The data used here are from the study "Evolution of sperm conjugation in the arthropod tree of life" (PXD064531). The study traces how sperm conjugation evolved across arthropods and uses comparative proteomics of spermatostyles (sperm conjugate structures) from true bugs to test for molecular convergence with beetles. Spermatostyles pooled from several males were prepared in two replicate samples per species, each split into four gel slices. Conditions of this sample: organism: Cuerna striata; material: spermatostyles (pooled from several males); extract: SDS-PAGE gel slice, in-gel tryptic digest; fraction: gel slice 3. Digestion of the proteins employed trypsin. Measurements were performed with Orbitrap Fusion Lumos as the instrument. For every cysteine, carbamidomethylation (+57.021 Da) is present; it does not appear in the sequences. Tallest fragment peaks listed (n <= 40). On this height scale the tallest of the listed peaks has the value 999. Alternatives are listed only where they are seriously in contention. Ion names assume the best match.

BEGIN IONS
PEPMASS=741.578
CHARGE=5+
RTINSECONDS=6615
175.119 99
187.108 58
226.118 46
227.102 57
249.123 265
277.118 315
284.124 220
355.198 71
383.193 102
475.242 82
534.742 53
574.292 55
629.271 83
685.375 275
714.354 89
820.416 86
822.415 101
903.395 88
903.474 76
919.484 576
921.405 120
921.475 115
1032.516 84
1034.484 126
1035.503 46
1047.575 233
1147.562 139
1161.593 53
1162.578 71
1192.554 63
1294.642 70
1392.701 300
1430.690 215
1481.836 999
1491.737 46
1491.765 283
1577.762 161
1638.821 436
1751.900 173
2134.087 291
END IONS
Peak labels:
mz,ion
175.119,y1
227.102,int(PE)
249.123,a2
277.118,b2
284.124,int(PAD)
383.193,int(PEVG)
475.242,y3
685.375,y5
903.395,b8-H2O
919.484,y7
921.405,b8
1047.575,y8
1147.562,b21-H2O²⁺
1392.701,y11
1491.765,y12
1638.821,y13
1751.900,y14
2134.087,y18
Ranked matches: {"FEFPEVGDQGHTIIPADVIFVTEDKPHPIYHR": 0.90}
PTMs: none | Elemental formula: C172H251N43O49 | Matched intensity: 59% | Neutral mass: 3702.854 Da